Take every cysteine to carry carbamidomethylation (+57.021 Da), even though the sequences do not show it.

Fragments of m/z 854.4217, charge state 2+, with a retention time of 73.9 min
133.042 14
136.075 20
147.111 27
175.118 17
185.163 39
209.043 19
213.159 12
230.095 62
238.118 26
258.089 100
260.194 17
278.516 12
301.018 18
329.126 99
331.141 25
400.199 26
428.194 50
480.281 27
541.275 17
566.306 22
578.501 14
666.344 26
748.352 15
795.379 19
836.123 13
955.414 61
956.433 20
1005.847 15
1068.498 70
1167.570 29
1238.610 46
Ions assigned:
| m/z | ion |
|---|---|
| 147.111 | y1 +K |
| 260.194 | y2 +L |
| 480.281 | y4 +YG |
| 666.344 | y6 +GE |
| 795.379 | y7 +E |
| 955.414 | y8 +C |
| 1068.498 | y9 +L |
| 1167.570 | y10 +V |
| 1238.610 | y11 +A |
| 748.352 | y13++ +PC |
| 213.159 | b2 +VL |
| 541.275 | b5 +PCA |
| 185.163 | a2 |
| 230.095 | internal PC-CO |
| 258.089 | internal PC |
| 329.126 | internal PCA |
| 331.141 | internal CAV |
| 428.194 | internal PCAV |
| 133.042 | imm C(cam) |
| 136.075 | imm Y |
Candidate: VLPCAVLCEGEYGLK
Match confidence: 0.99
Formula: C75H122N18O23S2 | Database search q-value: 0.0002 | From protein: Malate dehydrogenase (mdh, A0A0K2GHM5) | Species: Nitrospira moscoviensis | Neutral mass: 1706.829 Da

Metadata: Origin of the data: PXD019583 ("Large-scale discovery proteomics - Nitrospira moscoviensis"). organism=Nitrospira moscoviensis. Proteolysis was carried out with trypsin. Spectra from Q Exactive.